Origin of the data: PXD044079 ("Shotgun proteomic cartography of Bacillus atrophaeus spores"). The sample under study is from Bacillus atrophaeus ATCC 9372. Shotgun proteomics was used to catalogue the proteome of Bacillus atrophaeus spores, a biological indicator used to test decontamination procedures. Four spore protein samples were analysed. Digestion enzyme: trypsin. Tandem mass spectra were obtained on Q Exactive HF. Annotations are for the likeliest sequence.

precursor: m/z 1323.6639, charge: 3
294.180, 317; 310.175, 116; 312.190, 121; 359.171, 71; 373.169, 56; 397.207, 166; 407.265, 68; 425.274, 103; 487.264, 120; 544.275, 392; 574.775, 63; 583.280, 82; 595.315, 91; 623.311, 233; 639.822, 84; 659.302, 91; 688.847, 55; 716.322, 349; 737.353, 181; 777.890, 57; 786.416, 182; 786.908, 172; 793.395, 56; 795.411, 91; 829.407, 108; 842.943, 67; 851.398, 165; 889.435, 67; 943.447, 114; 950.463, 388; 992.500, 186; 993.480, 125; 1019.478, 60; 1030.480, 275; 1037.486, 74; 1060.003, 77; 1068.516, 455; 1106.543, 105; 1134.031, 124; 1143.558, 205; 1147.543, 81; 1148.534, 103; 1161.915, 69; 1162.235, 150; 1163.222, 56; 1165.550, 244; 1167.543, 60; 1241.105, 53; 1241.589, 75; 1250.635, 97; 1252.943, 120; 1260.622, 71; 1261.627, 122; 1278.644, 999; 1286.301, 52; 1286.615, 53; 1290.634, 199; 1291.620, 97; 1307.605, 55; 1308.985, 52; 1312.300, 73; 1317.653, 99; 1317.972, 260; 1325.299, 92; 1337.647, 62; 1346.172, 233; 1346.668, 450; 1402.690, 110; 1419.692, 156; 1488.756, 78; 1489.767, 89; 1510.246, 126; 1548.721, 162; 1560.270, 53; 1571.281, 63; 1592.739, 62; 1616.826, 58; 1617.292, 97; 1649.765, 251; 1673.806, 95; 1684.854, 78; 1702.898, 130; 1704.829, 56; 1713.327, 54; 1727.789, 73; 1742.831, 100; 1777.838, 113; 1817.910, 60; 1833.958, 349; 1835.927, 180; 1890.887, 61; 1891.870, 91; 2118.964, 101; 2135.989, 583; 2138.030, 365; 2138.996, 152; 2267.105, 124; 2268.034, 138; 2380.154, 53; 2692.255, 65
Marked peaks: y2 +YK 310.18, y3 +S 397.21, y4 +F 544.28, y5 +D 659.30, y6 +G 716.32, y7 +I 829.41, y8 +N 943.45, y9 +S 1030.48, y10 +L 1143.56, y11 +F 1290.63, y12 +E 1419.69, y13 +E 1548.72, y14 +T 1649.77, y15 +K 1777.84, y15²⁺ 889.44, y16 +N 1891.87, y18 +PF 2135.99, y18²⁺ 1068.52, y19 +M 2267.11, y19²⁺ 1134.03, y20 +L 2380.15, y21²⁺ +T 1241.11, y23²⁺ +PL 1346.17, y24²⁺ +L 1402.69, y26²⁺ +SQ 1510.25, y28²⁺ +NV 1616.83, y29²⁺ +N 1673.81, b6 623.31, b7 +N 737.35, b8 +N 851.40, b9 +V 950.46, b10 +S 1037.49, b11 +Q 1165.55, b11²⁺ 583.28, b12 +L 1278.64, b12²⁺ 639.82, b14 +PL 1488.76, b15²⁺ +T 795.41, b16 +L 1702.90, b17 +M 1833.96, b31²⁺ 1713.33, y18-NH3 2118.96, y18-NH3²⁺ 1060.00, y23-NH3²⁺ 1337.65, b10-H2O 1019.48, b11-H2O 1147.54, b11-NH3 1148.53, b11-NH3²⁺ 574.78, b12-H2O 1260.62, b12-NH3 1261.63, b15-H2O²⁺ 786.42, b15-NH3²⁺ 786.91, b16-H2O²⁺ 842.94, b31-NH3²⁺ 1704.83, a6 595.32, p-H2O³⁺ 1317.65, p-NH3³⁺ 1317.97, int PLT-H2O 294.18, int PLT 312.19, int PFN 359.17, int TAEA 373.17, int LPLT 425.27, int PFNK 487.26, y23²⁺ iso1 1346.67, b14 iso1 1489.77
Candidate: ITAEAHNNVSQLPLTLMPFNKTEEFLSNIGDFSYK - 99%
Mods: none | Molecular formula: C179H274N44O56S | Precursor error: +0.8 ppm | Explained intensity: 77% | Backbone bonds with an ion: 26 of 34 | Taxon: Bacillus atrophaeus | Order taken from the database: I1-H6, P13-L14, P18-F19, Y34-K35